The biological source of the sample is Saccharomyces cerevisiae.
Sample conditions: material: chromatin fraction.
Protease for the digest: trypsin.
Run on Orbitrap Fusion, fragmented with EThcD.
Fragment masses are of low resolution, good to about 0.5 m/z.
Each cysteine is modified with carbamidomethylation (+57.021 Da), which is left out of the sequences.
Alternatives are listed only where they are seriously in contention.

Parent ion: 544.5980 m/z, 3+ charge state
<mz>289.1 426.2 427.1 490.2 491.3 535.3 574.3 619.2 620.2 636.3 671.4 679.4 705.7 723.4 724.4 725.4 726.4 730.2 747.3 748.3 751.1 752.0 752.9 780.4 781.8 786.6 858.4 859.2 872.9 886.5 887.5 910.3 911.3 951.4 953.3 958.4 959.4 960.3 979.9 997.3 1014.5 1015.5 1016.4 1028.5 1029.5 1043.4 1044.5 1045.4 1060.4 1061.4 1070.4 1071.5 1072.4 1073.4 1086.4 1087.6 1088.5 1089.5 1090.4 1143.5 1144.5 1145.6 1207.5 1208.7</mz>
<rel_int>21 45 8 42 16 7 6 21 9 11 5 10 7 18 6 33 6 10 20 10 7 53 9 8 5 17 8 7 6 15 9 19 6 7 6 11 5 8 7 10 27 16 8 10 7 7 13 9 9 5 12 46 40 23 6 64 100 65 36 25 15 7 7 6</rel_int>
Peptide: DRHLPSYQEFPDK (secure, 99%)
Mods: none
Chemical formula: C73H106N20O23
Monoisotopic mass: 1630.7740 Da
Explained intensity: 30%
Backbone bonds with an ion: 8 of 12
Protein: Uncharacterized protein YMR315W (YMR315W, Q04869)
Residues: 17-29
Precursor neutral mass: 1630.772 Da
Residues the ladder does not order: D1-R2, L4-P5, F10-D12
Annotation: 289.1 (c(2)); 426.2 (c(3)); 490.2 (z(4)); 619.2 (z(5)); 636.3 (c(5)); 723.4 (c(6)); 747.3 (z(6)); 752.0 (c(12)++); 886.5 (c(7)); 910.3 (z(7)); 997.3 (z(8)); 1014.5 (c(8)); 1143.5 (c(9)); 1207.5 (z(10))